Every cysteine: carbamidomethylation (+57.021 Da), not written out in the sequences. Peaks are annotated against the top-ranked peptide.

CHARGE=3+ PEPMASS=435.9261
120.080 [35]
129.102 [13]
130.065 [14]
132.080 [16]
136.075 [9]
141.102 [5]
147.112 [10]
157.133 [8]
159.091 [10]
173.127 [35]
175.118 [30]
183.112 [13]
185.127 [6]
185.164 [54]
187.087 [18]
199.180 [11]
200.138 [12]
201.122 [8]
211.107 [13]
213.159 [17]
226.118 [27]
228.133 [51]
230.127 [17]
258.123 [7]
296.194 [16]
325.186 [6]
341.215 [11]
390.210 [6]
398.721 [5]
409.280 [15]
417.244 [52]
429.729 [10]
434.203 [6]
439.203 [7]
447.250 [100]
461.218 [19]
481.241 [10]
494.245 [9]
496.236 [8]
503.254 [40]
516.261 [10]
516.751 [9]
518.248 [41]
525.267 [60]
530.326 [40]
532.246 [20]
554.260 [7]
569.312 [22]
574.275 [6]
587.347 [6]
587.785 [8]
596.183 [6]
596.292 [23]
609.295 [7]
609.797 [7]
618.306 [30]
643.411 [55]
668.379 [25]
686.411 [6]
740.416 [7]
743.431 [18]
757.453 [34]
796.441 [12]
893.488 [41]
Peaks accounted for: y1 +R 175.118; y5 569.312; y6 +V 668.379; y7 +Q 796.441; y7^2 398.721; y8 +P 893.488; y8^2 447.250; b2 +VL 213.159; y7-17^2 390.210; a2 185.164; int(PQV) 325.186
Hits: {"VLSLPQVSHLGR": "high"}
Precursor mass error: +0.0 ppm; Matched intensity: 25%; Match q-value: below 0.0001; Protein's organism: Caenorhabditis elegans

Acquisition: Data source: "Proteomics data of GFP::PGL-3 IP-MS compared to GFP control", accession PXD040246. The sample derives from Caenorhabditis elegans. Experimental condition: material: embryos; treatment: heat stress (26 °C); extract: GFP-Trap immunoprecipitation. Digestion protease: trypsin. Peptides were fragmented with HCD and the spectra were recorded on Orbitrap Exploris 480.